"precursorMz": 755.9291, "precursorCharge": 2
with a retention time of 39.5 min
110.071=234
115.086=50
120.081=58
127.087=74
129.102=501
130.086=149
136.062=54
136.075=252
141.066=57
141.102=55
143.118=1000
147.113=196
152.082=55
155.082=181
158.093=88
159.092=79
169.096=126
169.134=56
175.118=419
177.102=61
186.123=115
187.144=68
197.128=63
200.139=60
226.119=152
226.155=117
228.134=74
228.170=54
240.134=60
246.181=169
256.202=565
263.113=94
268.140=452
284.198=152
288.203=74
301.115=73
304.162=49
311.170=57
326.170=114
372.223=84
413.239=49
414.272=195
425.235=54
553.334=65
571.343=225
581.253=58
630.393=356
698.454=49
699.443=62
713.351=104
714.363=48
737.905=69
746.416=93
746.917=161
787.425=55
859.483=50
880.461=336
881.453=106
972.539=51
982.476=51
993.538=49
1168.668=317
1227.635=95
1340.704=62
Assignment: (+57.02)-ILENGEVKPLDVK
Confidence: 75%
Other contenders: nothing close
Ions assigned:
ion	m/z
y_1-H2O	129.10
y_1-NH3	130.09
a_1	143.12
y_1	147.11
y_2-H2O	228.17
y_2	246.18
a_2	256.20
b_2	284.20
internal ENG	301.12
internal PLD	326.17
b_3	413.24
y_5-H2O	553.33
y_5	571.34
y_6	699.44
b_6	713.35
precursor-H2O++	746.92
y_11	1227.64

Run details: Source species: Escherichia coli. The digesting enzyme was trypsin. Fragmentation: HCD; instrument: Q Exactive.